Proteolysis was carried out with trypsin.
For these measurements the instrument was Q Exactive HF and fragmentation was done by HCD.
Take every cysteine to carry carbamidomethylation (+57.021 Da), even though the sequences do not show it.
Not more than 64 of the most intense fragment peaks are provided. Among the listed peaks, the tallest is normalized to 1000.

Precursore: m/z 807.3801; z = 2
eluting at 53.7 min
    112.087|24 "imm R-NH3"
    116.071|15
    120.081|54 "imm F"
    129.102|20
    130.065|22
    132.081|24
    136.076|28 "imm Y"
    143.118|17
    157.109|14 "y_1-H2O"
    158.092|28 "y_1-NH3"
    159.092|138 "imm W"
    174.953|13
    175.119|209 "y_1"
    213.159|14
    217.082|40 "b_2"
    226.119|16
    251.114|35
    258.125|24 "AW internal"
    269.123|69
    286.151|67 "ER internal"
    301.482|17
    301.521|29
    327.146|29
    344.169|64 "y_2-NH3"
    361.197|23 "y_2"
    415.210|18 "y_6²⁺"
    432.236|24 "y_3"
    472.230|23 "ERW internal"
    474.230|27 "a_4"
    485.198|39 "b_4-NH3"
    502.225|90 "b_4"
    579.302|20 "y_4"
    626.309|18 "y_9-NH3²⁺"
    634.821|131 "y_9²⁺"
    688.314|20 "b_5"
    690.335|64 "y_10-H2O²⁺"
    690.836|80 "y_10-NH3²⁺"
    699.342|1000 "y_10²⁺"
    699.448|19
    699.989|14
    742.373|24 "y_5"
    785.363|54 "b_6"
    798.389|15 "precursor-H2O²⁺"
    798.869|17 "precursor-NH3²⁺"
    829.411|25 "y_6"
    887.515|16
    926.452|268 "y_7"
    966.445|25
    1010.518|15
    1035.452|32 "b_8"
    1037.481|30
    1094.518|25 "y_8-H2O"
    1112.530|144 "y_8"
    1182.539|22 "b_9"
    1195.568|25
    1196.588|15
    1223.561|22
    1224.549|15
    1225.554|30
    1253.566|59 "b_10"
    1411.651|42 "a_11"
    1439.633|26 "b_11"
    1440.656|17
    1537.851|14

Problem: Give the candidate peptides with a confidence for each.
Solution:
  TDERWPSYFAWR (confidence 0.99)

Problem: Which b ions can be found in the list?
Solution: b2, b4, b5, b6, b8, b9, b10 and b11.

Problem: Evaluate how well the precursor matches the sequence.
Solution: m/z calculated: 807.3784. Resulting error: +2.1 ppm.

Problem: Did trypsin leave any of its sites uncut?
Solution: 1 in total, after R4.